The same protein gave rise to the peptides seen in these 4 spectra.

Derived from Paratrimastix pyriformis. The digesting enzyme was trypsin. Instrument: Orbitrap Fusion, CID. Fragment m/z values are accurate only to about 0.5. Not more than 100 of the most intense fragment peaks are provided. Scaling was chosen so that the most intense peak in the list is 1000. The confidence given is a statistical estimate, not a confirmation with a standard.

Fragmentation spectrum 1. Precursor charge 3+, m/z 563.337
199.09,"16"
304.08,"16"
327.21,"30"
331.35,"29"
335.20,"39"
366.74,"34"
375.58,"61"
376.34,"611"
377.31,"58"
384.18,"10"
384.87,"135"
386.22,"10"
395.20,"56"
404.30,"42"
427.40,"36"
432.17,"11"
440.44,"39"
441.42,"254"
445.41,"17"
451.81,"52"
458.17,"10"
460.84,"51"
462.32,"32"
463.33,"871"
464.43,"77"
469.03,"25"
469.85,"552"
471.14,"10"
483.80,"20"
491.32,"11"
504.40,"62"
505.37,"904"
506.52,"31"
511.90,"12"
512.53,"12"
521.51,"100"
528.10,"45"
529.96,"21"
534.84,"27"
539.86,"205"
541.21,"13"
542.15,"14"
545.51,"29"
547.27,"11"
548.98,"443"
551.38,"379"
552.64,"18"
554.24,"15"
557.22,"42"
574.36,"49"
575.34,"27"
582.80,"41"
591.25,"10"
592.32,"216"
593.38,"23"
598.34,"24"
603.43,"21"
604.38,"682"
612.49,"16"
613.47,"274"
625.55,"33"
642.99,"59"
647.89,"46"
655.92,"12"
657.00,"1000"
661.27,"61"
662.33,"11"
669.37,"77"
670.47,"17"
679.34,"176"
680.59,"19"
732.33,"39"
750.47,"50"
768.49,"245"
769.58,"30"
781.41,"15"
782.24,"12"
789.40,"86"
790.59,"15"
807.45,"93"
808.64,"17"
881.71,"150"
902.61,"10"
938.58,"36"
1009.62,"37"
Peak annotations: 376.34 -> y1 +K[TMT6plex], 463.33 -> y2 +S, 592.32 -> y3 +E, 679.34 -> y4 +S, 807.45 -> y6 +GA, 404.30 -> y6^2, 327.21 -> b1 +[TMT6plex]-P, 598.34 -> b4 +ATV, 669.37 -> b5 +A, 768.49 -> b6 +V, 384.87 -> b6^2, 881.71 -> b7 +I, 441.42 -> b7^2, 938.58 -> b8 +G, 469.85 -> b8^2, 1009.62 -> b9 +A, 505.37 -> b9^2, 548.98 -> b10^2 +S, 613.47 -> b11^2 +E, 657.00 -> b12^2 +S, 574.36 -> y3-18, 789.40 -> y6-18, 539.86 -> b10-18^2, 604.38 -> b11-18^2, 647.89 -> b12-18^2, 377.31 -> y1+i, 464.43 -> y2+i, 593.38 -> y3+i, 670.47 -> b5+i, 769.58 -> b6+i, 790.59 -> y6-18+i, 808.64 -> y6+i
Proposed peptide: [TMT6plex]-PATVAVIGASESK[TMT6plex]
Match probability: 99%

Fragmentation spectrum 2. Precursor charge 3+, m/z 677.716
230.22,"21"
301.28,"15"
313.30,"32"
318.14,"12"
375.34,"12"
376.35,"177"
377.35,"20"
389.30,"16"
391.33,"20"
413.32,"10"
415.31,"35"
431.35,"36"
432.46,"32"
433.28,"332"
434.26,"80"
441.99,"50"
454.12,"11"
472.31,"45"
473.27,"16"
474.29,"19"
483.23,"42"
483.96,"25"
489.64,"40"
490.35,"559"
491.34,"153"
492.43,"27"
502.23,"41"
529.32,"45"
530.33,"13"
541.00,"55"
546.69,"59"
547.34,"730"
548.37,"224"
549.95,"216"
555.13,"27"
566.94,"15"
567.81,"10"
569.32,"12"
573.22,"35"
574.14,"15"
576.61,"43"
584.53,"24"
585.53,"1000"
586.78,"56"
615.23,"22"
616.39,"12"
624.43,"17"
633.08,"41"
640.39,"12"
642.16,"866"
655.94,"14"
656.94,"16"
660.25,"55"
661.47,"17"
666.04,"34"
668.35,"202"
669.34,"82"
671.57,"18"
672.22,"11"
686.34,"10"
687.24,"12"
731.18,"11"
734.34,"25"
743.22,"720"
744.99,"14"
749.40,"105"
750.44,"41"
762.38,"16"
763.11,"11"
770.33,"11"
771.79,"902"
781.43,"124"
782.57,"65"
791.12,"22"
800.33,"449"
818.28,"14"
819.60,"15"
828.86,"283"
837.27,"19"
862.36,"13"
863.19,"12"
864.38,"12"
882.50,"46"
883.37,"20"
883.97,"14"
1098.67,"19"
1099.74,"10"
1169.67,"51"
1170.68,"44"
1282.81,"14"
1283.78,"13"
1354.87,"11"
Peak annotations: 376.35 -> y1 +K[TMT6plex], 433.28 -> y2 +G, 490.35 -> y3 +G, 547.34 -> y4 +G, 749.40 -> y6 +AM, 668.35 -> b6, 781.43 -> b7 +L, 882.50 -> b8 +T, 549.95 -> b10^2 +TD, 1169.67 -> b11 +A, 585.53 -> b11^2, 642.16 -> b12^2 +L, 743.22 -> b14^2 +AM, 771.79 -> b15^2 +G, 800.33 -> b16^2 +G, 472.31 -> y3-18, 529.32 -> y4-18, 483.23 -> b9-18^2, 377.35 -> y1+i, 434.26 -> y2+i, 473.27 -> y3-18+i, 491.34 -> y3+i, 530.33 -> y4-18+i, 548.37 -> y4+i, 669.34 -> b6+i, 750.44 -> y6+i, 782.57 -> b7+i, 883.37 -> b8+i, 1170.68 -> b11+i
Proposed peptide: [TMT6plex]-AGGPGVLTTDALAMGGGK[TMT6plex]
Match probability: 99%

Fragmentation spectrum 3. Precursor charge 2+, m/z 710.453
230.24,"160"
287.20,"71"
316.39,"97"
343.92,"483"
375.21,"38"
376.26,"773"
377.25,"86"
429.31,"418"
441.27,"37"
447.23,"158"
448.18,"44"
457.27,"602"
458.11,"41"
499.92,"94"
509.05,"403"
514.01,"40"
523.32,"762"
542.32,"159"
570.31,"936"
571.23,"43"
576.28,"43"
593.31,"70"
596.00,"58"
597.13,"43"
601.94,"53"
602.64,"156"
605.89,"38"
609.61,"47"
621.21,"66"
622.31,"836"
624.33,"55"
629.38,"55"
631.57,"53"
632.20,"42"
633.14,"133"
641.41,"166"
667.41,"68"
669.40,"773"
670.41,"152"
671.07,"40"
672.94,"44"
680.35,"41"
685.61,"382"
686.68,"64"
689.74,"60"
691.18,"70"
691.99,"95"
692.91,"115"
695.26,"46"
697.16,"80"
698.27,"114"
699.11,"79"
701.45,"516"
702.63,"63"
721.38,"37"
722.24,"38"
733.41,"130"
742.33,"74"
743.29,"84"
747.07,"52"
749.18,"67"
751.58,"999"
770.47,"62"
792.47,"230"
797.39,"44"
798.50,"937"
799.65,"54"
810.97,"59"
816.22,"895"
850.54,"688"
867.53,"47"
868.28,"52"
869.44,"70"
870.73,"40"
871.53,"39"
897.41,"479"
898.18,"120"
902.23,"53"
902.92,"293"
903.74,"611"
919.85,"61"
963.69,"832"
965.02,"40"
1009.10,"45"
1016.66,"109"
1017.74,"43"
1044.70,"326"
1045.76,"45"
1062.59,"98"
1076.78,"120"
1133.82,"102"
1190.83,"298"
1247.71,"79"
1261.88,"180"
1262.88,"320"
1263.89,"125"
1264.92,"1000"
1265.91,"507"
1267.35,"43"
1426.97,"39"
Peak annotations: 376.26 -> y1 +K[TMT6plex], 523.32 -> y2 +F, 622.31 -> y3 +V, 751.58 -> y4 +E, 850.54 -> y5 +V, 963.69 -> y6 +L, 1076.78 -> y7 +I, 1133.82 -> y8 +G, 287.20 -> b1 +[TMT6plex]-G, 457.27 -> b3 +GI, 570.31 -> b4 +L, 669.40 -> b5 +V, 798.50 -> b6 +E, 897.41 -> b7 +V, 1044.70 -> b8 +F, 733.41 -> y4-18, 429.31 -> a3, 542.32 -> a4, 641.41 -> a5, 770.47 -> a6, 701.45 -> p-18^2, 377.25 -> y1+i, 458.11 -> b3+i, 571.23 -> b4+i, 670.41 -> b5+i, 799.65 -> b6+i, 1045.76 -> b8+i
Proposed peptide: [TMT6plex]-GGILVEVFK[TMT6plex]
Match probability: 99%

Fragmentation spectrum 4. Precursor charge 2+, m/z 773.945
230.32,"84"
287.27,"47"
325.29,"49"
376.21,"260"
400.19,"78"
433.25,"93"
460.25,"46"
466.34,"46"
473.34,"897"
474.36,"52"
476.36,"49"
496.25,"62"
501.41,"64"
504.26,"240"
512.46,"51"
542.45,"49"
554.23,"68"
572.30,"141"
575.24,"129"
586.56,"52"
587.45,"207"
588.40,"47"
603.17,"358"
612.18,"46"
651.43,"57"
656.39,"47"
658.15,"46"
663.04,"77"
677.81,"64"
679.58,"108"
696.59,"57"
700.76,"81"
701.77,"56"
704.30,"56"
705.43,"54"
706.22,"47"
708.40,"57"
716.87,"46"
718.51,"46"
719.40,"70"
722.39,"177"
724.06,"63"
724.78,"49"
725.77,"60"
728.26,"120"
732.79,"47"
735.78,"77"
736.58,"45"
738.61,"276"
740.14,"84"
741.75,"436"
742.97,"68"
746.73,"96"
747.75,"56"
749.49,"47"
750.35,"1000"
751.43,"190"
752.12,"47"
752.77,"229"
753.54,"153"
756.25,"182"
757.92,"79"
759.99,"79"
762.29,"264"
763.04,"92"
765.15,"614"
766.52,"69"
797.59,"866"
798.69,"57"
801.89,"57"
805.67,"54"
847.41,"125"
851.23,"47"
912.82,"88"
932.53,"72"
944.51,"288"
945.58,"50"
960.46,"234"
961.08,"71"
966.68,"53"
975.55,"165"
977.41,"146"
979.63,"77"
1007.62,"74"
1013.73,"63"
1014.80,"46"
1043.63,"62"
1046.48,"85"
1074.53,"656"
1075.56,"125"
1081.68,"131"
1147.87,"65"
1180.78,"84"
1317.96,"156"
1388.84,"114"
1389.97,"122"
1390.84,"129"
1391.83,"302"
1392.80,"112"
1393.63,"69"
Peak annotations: 376.21 -> y1 +K[TMT6plex], 473.34 -> y2 +P, 587.45 -> y3 +N, 797.59 -> y5 +PI, 944.51 -> y6 +F, 1043.63 -> y7 +V, 287.27 -> b1 +[TMT6plex]-G, 504.26 -> b3 +GC[Carbamidomethyl], 603.17 -> b4 +V, 750.35 -> b5 +F, 847.41 -> b6 +P, 960.46 -> b7 +I, 1074.53 -> b8 +N, 476.36 -> a3, 575.24 -> a4, 722.39 -> a5, 932.53 -> a7, 765.15 -> p-18^2, 474.36 -> y2+i, 588.40 -> y3+i, 751.43 -> b5+i, 798.69 -> y5+i, 945.58 -> y6+i, 1075.56 -> b8+i
Proposed peptide: [TMT6plex]-GGC[Carbamidomethyl]VFPINPK[TMT6plex]
Match probability: 99%

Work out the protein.
Acetyl-CoA synthetase (PAPYR_1269, A0ABQ8UX06).

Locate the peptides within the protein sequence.
PATVAVIGASESK (144-156), GGCVFPINPK (172-181), AGGPGVLTTDALAMGGGK (439-456), GGILVEVFK (749-757).

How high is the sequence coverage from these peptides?
Residues covered: 50; residues in the protein: 862; coverage: 6%.